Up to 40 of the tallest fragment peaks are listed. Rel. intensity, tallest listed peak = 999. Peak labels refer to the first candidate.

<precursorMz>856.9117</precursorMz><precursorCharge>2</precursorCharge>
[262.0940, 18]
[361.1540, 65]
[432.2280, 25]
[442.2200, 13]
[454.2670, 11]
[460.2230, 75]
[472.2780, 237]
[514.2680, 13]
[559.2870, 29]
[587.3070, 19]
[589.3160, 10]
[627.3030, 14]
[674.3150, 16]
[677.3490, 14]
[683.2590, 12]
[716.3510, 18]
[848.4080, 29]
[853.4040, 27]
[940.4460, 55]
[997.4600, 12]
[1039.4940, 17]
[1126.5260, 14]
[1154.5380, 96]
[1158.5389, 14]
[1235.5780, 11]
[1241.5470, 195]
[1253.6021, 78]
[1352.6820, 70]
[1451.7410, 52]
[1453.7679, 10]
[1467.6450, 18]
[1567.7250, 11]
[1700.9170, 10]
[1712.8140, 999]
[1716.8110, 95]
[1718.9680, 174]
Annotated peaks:
ion	m/z
b3	361.1540
a4	432.2280
b4-H2O	442.2200
y4-H2O	454.2670
b4	460.2230
y4	472.2780
b5	559.2870
y5	587.3070
y11²⁺	627.3030
b6	674.3150
y6	716.3510
parent-NH3²⁺	848.4080
y7	853.4040
y8	940.4460
b9	997.4600
y9	1039.4940
b10	1126.5260
y10	1154.5380
y11-H2O	1235.5780
b11	1241.5470
y11	1253.6021
y12	1352.6820
y13	1451.7410
b13	1467.6450
parent	1712.8140
Best hit: TC[Carbamidomethyl]VVVDVSHEDPEVK
Estimated confidence: firm, 99%
PTMs: carbamidomethylation on C2
Formula: C72H117N19O27S
Monoisotopic mass: 1711.8087 Da
Bonds covered: 11 of 14
Measured neutral mass: 1711.809 Da
Termini: one end was not made by the enzyme

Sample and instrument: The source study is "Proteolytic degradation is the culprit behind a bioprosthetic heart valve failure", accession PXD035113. Origin (species): Homo sapiens. Protease for the digest: trypsin. The instrument was maXis.